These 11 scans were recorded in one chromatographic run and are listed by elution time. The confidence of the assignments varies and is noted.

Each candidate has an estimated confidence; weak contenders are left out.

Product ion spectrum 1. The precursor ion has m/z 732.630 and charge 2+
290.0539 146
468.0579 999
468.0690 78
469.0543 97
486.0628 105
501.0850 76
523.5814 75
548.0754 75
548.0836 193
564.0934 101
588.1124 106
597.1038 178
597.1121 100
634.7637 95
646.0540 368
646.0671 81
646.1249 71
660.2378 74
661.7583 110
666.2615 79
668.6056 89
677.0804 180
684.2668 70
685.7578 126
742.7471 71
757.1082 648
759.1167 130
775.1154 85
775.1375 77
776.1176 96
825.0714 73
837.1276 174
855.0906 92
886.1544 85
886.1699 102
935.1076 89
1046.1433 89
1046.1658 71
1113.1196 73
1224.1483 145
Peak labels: nothing assigned
Potential peptides: none found
Measured neutral mass: 1463.245 Da

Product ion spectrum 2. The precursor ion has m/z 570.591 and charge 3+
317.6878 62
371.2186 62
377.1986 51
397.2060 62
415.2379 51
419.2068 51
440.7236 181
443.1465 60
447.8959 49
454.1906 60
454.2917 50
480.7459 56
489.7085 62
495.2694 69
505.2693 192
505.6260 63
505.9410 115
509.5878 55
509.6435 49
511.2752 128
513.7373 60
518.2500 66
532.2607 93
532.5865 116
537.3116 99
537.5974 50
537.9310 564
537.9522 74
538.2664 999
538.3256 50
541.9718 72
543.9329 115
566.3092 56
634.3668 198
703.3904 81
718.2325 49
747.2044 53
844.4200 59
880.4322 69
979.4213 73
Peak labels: 538.2664 precursor-H3PO4^3+i; 537.9310 precursor-H3PO4^3; 634.3668 y6; 537.3116 y5; 703.3904 y7-H3PO4; 317.6878 y6^2; 489.7085 b8-H3PO4^2; 447.8959 y11^3
Potential peptides:
- S[Phospho]NSLRRDS[Phospho]PPPPAR | 35%
- SNS[Phospho]LRRDS[Phospho]PPPPAR | 15%
- S[Phospho]NS[Phospho]LRRDSPPPPAR | 10%
- something else | 40%
Measured neutral mass: 1708.751 Da

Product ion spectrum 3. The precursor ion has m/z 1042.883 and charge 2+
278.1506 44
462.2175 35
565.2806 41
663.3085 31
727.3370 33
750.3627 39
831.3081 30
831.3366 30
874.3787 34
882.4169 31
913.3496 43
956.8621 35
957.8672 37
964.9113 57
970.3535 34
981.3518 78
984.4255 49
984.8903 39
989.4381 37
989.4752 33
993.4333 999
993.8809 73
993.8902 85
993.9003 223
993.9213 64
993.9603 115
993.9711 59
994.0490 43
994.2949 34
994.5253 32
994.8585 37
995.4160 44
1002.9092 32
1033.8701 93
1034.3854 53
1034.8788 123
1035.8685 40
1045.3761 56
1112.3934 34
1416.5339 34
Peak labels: nothing assigned
Potential peptides: unassigned
Measured neutral mass: 2083.751 Da

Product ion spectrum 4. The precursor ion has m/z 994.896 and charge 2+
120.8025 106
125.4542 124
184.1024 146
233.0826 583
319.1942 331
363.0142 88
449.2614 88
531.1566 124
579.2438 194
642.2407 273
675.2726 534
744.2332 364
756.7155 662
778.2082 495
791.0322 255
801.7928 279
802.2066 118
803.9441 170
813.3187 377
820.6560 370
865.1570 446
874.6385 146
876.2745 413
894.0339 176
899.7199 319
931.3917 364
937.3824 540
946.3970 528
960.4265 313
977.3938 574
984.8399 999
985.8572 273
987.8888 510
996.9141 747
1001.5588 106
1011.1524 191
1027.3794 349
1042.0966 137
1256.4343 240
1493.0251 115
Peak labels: nothing assigned
Potential peptides: no reliable match
Measured neutral mass: 1987.777 Da

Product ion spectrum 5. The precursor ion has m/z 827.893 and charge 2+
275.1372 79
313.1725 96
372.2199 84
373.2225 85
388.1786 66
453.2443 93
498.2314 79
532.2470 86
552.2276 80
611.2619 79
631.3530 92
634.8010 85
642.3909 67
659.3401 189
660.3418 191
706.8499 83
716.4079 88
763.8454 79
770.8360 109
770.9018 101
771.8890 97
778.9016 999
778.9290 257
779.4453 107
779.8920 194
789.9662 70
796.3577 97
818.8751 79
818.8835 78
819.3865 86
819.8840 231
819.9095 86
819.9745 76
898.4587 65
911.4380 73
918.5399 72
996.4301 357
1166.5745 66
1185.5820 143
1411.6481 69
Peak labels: nothing assigned
Potential peptides: no peptide assigned
Measured neutral mass: 1653.771 Da

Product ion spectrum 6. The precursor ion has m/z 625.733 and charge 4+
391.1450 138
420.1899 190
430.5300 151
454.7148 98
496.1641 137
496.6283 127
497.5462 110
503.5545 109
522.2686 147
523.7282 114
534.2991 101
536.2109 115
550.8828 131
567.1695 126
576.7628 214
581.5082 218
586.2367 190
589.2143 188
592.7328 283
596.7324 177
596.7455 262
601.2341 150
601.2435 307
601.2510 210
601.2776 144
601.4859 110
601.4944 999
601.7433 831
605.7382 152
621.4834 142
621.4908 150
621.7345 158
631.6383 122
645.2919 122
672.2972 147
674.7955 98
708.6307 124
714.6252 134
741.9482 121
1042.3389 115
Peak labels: 601.2435 precursor-H3PO4^4; 621.7345 precursor-NH3^4+i; 522.2686 y4; 621.4834 precursor-NH3^4; 536.2109 y13^3; 454.7148 y7^2
Potential peptides:
- DYTY[Phospho]RDY[Phospho]GHSSSRDDYPSR | 15%
- DY[Phospho]TYRDY[Phospho]GHSSSRDDYPSR | 10%
- DY[Phospho]TY[Phospho]RDYGHSSSRDDYPSR | 10%
- something else | 65%
Measured neutral mass: 2498.903 Da

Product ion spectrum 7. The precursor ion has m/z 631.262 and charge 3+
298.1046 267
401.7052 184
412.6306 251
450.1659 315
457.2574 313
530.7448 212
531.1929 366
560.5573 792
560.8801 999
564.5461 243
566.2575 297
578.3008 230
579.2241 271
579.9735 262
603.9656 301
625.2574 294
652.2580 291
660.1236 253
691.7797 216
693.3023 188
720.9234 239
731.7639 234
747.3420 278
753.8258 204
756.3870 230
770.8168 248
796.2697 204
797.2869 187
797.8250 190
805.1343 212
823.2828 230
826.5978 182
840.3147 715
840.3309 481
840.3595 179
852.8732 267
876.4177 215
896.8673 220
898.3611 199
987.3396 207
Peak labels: 840.3147 y12^2; 625.2574 precursor-H2O^3; 731.7639 y10-H2O^2; 896.8673 y13^2; 691.7797 y10-H3PO4^2; 796.2697 y11-NH3^2; 693.3023 y5
Potential peptides:
- VLAQYY[Phospho]TVT[Phospho]DEHHR | 25%
- VLAQY[Phospho]YTVT[Phospho]DEHHR | 20%
- VLAQYY[Phospho]T[Phospho]VTDEHHR | 15%
- VLAQY[Phospho]YT[Phospho]VTDEHHR | 15%
- something else | 25%
Measured neutral mass: 1890.764 Da

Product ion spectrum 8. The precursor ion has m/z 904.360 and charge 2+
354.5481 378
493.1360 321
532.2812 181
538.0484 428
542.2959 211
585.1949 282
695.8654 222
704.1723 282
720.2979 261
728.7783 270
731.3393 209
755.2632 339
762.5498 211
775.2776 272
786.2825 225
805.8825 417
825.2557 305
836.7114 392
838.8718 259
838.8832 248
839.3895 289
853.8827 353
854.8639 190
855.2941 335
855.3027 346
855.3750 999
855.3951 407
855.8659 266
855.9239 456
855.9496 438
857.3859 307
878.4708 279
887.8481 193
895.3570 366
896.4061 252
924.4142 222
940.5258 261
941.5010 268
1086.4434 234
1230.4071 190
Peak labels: nothing assigned
Potential peptides: no peptide assigned
Measured neutral mass: 1806.705 Da

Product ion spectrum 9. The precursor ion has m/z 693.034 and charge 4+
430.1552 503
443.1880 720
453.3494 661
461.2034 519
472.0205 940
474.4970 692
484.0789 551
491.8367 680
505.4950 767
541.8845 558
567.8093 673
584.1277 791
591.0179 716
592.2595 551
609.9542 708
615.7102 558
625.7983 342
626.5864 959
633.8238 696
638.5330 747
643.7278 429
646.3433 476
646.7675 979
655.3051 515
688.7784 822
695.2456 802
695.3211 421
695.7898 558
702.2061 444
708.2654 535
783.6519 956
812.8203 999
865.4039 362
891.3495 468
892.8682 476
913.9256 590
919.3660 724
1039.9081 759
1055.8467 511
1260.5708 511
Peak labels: nothing assigned
Potential peptides: no confident match
Measured neutral mass: 2768.107 Da

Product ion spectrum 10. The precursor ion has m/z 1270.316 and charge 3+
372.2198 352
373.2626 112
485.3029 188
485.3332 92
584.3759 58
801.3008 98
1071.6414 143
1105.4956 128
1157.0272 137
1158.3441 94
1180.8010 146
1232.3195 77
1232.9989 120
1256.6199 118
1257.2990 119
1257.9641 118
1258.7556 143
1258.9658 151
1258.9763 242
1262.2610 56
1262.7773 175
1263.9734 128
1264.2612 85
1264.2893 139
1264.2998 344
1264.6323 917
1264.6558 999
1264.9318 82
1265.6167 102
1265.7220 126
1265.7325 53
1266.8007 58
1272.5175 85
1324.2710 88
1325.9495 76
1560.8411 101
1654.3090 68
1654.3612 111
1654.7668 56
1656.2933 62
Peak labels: nothing assigned
Potential peptides: unknown
Measured neutral mass: 3807.926 Da

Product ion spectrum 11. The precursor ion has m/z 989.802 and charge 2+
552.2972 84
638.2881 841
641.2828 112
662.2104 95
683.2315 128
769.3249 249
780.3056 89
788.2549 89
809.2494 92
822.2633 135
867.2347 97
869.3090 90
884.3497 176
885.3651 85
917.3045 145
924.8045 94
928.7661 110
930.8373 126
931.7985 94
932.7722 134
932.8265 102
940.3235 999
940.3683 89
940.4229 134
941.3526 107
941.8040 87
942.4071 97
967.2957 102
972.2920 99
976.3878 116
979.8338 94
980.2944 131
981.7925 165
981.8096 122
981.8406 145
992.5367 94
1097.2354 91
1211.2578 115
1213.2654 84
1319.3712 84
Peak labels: nothing assigned
Potential peptides: no confident match
Measured neutral mass: 1977.589 Da

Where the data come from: Sample origin: Homo sapiens. Recorded for this sample: strain: HEK293T; material: cell lysate; extract: TiO2 phosphopeptide enrichment. The protein sample was treated with trypsin for digestion.